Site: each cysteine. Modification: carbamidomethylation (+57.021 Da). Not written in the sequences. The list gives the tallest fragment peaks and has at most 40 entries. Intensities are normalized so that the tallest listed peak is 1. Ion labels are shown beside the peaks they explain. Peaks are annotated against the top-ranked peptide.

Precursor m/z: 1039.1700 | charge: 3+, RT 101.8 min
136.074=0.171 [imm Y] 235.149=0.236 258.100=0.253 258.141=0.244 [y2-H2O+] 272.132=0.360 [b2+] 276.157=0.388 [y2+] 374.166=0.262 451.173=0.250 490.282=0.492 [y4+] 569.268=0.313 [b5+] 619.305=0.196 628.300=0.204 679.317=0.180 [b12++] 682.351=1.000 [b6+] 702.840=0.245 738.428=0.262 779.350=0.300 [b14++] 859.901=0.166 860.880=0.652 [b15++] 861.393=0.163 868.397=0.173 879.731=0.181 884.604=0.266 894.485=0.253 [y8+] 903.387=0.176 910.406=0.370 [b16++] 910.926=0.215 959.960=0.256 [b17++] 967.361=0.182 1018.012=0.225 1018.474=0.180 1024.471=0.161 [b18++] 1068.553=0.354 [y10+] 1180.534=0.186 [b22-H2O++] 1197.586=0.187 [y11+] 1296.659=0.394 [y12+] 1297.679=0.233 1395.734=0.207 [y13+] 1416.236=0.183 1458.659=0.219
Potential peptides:
* RDPAEIPWGDYGAEYVVESSGVFTTIEK	0.90
Modified residues: none | Theoretical neutral mass: 3114.4822 Da | Precursor error: +1.9 ppm | Intensity explained: 59% | Bond coverage: 12 of 27 | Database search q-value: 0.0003 | Protein match: Glyceraldehyde-3-phosphate dehydrogenase (L484_023933, W9R0D7) | Position in protein: 181-208

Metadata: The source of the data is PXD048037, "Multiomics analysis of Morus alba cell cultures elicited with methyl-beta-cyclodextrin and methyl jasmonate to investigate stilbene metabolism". The sample derives from Morus alba. Experimental condition: material: suspension culture cells; extract: total protein, phenol extraction, tryptic digest. Cleavage enzyme: trypsin. Spectra were recorded on 6550 iFunnel Q-TOF LC/MS using CID fragmentation.